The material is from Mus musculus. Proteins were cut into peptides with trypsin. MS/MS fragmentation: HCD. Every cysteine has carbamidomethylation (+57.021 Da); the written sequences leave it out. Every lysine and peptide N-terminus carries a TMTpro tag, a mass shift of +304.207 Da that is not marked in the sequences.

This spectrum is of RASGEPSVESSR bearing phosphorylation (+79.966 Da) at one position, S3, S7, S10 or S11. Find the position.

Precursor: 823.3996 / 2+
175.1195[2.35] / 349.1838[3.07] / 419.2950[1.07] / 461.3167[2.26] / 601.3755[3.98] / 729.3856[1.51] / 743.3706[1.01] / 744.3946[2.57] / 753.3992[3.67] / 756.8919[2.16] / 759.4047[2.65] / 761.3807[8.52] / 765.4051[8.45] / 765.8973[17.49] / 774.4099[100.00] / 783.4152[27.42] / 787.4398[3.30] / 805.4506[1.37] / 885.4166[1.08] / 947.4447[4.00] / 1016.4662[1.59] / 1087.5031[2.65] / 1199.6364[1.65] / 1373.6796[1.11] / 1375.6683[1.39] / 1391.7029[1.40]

The modified residue is S3: RAS(+79.97)GEPSVESSR. y7 at 761.3807, b5 at 885.4166 and y9 at 947.4447 can be matched with the modification on S3, but not with it on S7. Compatible with y3 at 349.1838, y7 at 761.3807 and y9 at 947.4447: S3. Not compatible: S10. Looking at y3 at 349.1838, y7 at 761.3807 and y9 at 947.4447, the match is with S3, not with S11.

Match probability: 99%
Fragment assignments: y1 at 175.1195, y3 at 349.1838, b1 at 461.3167, b3-H3PO4 at 601.3755, y7-H2O at 743.3706, y7 at 761.3807, prec-H3PO4^2 at 774.4099, b5-H3PO4 at 787.4398, b5 at 885.4166, y9 at 947.4447, y10-H3PO4 at 1016.4662, y11-H3PO4 at 1087.5031, b9-H3PO4 at 1199.6364